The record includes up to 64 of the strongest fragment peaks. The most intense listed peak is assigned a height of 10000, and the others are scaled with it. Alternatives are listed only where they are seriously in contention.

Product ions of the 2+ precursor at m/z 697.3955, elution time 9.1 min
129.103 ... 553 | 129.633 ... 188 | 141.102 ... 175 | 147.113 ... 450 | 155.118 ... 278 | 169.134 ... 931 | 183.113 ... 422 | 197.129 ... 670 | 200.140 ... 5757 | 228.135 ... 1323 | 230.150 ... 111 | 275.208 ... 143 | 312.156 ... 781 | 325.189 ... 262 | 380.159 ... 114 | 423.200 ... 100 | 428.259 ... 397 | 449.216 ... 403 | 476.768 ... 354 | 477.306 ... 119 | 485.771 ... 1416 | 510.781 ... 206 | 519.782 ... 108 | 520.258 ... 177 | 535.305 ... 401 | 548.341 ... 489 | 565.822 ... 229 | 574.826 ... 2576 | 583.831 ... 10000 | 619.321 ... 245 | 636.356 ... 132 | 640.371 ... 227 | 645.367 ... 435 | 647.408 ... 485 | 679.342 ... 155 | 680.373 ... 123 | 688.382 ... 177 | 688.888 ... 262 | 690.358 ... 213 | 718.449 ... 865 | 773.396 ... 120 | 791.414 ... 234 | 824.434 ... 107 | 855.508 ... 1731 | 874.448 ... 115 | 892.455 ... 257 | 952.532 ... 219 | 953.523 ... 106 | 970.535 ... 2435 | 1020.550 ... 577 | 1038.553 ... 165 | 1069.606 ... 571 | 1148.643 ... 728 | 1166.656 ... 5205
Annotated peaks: y(1) = 147.11, y(2) = 275.21, y(4) = 477.31, y(5) = 548.34, y(6) = 647.41, y(7) = 718.45, y(8) = 855.51, y(8)++ = 428.26, y(9) = 970.54, y(9)++ = 485.77, y(10) = 1069.61, y(10)++ = 535.31, y(11) = 1166.66, y(11)++ = 583.83, y(12)++ = 640.37, b(2) = 228.14, b(3) = 325.19, y(1)-H2O = 129.10, y(9)-H2O = 952.53, y(9)-H2O++ = 476.77, y(11)-H2O = 1148.64, y(11)-H2O++ = 574.83, a(2) = 200.14, p-NH3++ = 688.89, PV-CO internal = 169.13, PV internal = 197.13, TK internal = 230.15, PVN(deam) internal = 312.16, VN(deam)HA internal = 423.20, PVN(deam)H internal = 449.22, PVN(deam)HAV internal = 619.32
Candidates, best first: {"NIPVN(deam)HAVATTKK": "99%"}
Modifications: deamidation on N5; Calculated mass: 1392.7725 Da; Explained intensity: 89%; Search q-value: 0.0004; From protein: Methyl-coenzyme M reductase subunit beta (mcrB, Q6LWZ9); Precursor neutral mass: 1392.776 Da; Order not fixed by the main ion series: none

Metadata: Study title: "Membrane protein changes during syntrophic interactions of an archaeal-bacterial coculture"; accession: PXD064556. Organisms in this study: Nitratidesulfovibrio vulgaris str. Hildenborough and Methanococcus maripaludis S2. The sample: treatment: monoculture; material: whole cells; medium: CCMA medium, anaerobic, 37 °C; time: stationary phase. The proteins underwent trypsin digestion. Which instrument and fragmentation? Orbitrap Exploris 480 and HCD.